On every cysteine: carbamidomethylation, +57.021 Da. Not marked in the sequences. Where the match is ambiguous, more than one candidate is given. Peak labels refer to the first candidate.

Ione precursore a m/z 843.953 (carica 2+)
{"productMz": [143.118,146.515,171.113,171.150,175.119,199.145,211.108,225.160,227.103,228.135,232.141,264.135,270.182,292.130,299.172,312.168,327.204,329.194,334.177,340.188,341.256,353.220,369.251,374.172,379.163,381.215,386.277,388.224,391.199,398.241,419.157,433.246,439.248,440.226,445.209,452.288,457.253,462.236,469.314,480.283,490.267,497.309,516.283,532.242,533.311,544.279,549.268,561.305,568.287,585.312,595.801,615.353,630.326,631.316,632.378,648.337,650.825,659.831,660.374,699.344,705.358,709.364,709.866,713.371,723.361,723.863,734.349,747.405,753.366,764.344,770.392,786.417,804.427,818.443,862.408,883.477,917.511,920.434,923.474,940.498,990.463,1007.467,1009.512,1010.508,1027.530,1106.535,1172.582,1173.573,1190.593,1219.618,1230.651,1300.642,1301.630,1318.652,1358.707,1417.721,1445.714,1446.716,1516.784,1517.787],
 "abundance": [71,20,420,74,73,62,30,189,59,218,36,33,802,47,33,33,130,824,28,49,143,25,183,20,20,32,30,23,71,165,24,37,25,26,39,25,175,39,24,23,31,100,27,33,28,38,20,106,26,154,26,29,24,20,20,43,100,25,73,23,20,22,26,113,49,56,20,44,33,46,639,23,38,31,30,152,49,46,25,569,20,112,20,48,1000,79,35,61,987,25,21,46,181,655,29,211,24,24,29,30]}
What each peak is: 143.118 a2, 171.113 b2, 171.150 internal VV-CO, 175.119 y1, 199.145 internal VV, 228.135 internal VQ, 232.141 y2, 264.135 internal QY-CO, 270.182 b3, 292.130 internal QY, 299.172 internal LGQ, 312.168 y3-NH3, 327.204 internal VVQ, 329.194 y3, 341.256 a4, 369.251 b4, 379.163 internal QYS, 391.199 internal VQY, 398.241 internal AVVQ, 440.226 y4-NH3, 457.253 y4, 462.236 y9-NH3²⁺, 469.314 a5, 480.283 b5-NH3, 490.267 internal VVQY, 497.309 b5, 568.287 y5-NH3, 585.312 y5, 595.801 y11²⁺, 632.378 a6, 650.825 y12-H2O²⁺, 659.831 y12²⁺, 660.374 b6, 709.364 y13²⁺, 709.866 y13²⁺ isotope, 713.371 y6, 747.405 b7, 753.366 y7-NH3, 770.392 y7, 786.417 b8-H2O, 804.427 b8, 883.477 y8, 917.511 b9, 923.474 y9-NH3, 940.498 y9, 1009.512 y10-H2O, 1010.508 y10-NH3, 1027.530 y10, 1172.582 y11-H2O, 1173.573 y11-NH3, 1190.593 y11, 1230.651 b12, 1300.642 y12-H2O, 1301.630 y12-NH3, 1318.652 y12, 1358.707 b13, 1417.721 y13, 1516.784 y14, 1517.787 y14 isotope
Candidate: VAVVQYSGLGQQQPGR
Confidence in the match: confident, 99%
Competing matches: -
Monoisotopic mass: 1685.8849 Da | Cleavages seen: 14 of 15 | Observed mass: 1685.891 Da | Order not shown by the fragments: V1-A2
Looks chimeric with: VAAPEIVSGVSGESEQK/2 at m/z 843.93, with 764.344 y7, 920.434 y9, 1007.467 y10, 1106.535 y11, 1219.618 y12, 1445.714 y14

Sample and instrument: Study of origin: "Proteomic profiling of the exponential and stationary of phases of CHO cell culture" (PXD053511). This sample is of Cricetulus griseus origin. Recorded for this sample: strain: CHO-K1GS (non-antibody producing); material: cell pellet; medium: CD FortiCHO with 4 mM L-glutamine; treatment: cycloheximide before harvest; dose: 100 µg/ml for 5 min; time: 96 h (exponential phase). Protease used: trypsin. Instrument: Orbitrap Eclipse; fragmentation: HCD.